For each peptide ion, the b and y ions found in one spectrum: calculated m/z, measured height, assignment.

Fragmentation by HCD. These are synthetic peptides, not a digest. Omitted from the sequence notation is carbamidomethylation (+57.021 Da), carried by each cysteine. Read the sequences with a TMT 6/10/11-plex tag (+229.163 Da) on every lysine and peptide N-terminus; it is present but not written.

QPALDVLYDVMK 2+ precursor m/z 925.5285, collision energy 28
358.23  100% (b1),
376.28  17% (y1),
455.28  2% (b2),
507.32  10% (y2),
526.32  6% (b3),
606.38  26% (y3),
639.40  8% (b4),
721.41  5% (y4),
746.92  9% (y11++),
754.43  19% (b5),
853.50  7% (b6),
884.47  9% (y5),
966.58  4% (b7),
997.56  7% (y6),
1096.63  8% (y7),
1129.65  2% (b8),
1211.65  3% (y8),
1244.67  6% (b9),
1324.74  1% (y9),
1343.74  1% (b10),
1474.78  1% (b11),
1492.83  14% (y11)

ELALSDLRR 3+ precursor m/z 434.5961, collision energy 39
166.11  2% (y2++),
175.12  28% (y1),
222.66  100% (y3++),
280.17  2% (y4++),
323.69  2% (y5++),
331.22  5% (y2),
359.21  19% (b1),
380.23  2% (y6++),
415.75  2% (y7++),
444.30  7% (y3),
472.30  27% (b2),
543.33  28% (b3),
564.33  2% (b8++),
646.36  2% (y5),
656.42  4% (b4),
743.45  2% (b5),
858.48  8% (b6)

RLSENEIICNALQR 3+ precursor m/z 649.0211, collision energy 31
175.12  19% (y1),
193.64  1% (b1++),
303.18  7% (y2),
358.22  11% (b4++),
381.19  7% (y6++),
415.24  11% (b5++),
416.26  9% (y3),
437.73  5% (y7++),
479.76  100% (b6++),
487.30  8% (y4),
536.30  81% (b7++),
592.85  43% (b8++),
601.34  25% (y5),
672.86  19% (b9++),
715.43  1% (b4),
729.88  29% (b10++),
761.37  66% (y6),
765.40  34% (b11++),
821.94  12% (b12++),
829.47  3% (b5),
874.46  54% (y7),
885.97  11% (b13++),
958.52  18% (b6),
987.54  17% (y8),
1071.60  10% (b7),
1116.58  5% (y9),
1184.68  4% (b8),
1230.63  5% (y10)

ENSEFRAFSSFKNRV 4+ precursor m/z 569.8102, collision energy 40
118.09  4% (y1),
274.19  6% (y2),
359.21  24% (b1),
388.23  5% (y3),
446.78  4% (y5++),
473.26  28% (b2),
480.95  4% (y10+++),
490.30  7% (y6++),
496.75  16% (b6++),
529.97  93% (y11+++),
533.81  29% (y7++),
560.29  44% (b3),
605.81  10% (b8++),
607.35  38% (y8++),
630.34  31% (b12+++),
640.01  14% (y14+++),
642.87  49% (y9++),
649.32  12% (b9++),
668.35  45% (b13+++),
689.33  100% (b4),
692.84  20% (b10++),
836.40  8% (b5),
959.51  4% (y14++)

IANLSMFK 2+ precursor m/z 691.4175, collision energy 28
343.25  100% (b1),
376.28  41% (y1),
414.29  54% (b2),
523.34  31% (y2),
528.33  39% (b3),
641.42  46% (b4),
654.38  34% (y3),
728.45  24% (b5),
741.42  64% (y4),
854.50  16% (y5),
859.49  18% (b6),
968.54  31% (y6),
1006.56  13% (b7),
1039.58  58% (y7)